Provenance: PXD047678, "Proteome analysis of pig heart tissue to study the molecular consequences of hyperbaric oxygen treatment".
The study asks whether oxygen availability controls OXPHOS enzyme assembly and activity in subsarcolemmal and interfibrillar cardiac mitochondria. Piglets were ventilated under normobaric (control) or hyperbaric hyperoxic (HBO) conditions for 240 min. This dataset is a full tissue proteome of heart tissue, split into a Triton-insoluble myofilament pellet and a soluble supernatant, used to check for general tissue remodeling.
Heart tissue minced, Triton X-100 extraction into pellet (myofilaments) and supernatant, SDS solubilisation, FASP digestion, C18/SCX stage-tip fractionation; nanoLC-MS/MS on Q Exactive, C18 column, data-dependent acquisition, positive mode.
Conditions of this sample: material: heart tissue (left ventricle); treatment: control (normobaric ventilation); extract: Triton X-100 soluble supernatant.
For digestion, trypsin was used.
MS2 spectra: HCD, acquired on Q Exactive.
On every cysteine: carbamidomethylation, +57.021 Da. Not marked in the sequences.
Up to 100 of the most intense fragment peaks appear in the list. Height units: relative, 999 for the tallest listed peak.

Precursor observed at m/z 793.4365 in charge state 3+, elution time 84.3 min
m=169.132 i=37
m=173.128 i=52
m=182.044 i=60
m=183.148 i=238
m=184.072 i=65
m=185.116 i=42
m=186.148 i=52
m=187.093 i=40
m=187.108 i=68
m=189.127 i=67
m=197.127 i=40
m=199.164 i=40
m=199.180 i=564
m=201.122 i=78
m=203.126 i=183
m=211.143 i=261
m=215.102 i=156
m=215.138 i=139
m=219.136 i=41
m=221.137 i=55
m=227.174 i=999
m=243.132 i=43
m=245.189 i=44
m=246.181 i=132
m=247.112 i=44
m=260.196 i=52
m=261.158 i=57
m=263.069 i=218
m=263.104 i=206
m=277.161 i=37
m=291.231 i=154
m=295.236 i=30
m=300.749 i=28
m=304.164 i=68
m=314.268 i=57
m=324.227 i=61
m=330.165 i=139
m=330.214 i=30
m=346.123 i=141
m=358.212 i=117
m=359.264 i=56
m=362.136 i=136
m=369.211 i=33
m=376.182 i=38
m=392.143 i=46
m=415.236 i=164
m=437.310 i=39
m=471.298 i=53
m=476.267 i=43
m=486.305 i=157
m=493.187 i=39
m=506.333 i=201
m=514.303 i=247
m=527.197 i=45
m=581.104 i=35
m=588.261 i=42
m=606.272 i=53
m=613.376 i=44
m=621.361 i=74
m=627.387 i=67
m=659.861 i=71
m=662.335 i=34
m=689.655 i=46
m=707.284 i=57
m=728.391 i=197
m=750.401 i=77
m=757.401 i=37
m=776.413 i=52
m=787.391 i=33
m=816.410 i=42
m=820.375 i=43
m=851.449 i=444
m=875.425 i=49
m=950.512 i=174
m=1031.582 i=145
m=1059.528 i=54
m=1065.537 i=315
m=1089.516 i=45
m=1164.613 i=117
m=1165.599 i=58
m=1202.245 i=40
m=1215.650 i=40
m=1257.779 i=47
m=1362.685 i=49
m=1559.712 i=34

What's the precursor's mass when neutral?
Mass (neutral) 2377.288 Da, computed as (m/z − 1.00728) × 3.

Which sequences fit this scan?
LLLPLFGVVDM[+15.9949]VDVTEDFLVK
ID confidence: 99%

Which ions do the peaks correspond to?
a2 199.180 | b2 227.174 | y2 246.181 | int FGV 304.164 | int LLP 324.227 | int VTE 330.165 | int TED 346.123 | int PLF 358.212 | y3 359.264 | int VDM[+15.9949] 362.136 | int EDF 392.143 | int PLFG 415.236 | b4 437.310 | int LPLF 471.298 | y4 506.333 | int PLFGV 514.303 | y5 621.361 | y6 750.401 | y7 851.449 | y8 950.512 | y9 1065.537 | y10 1164.613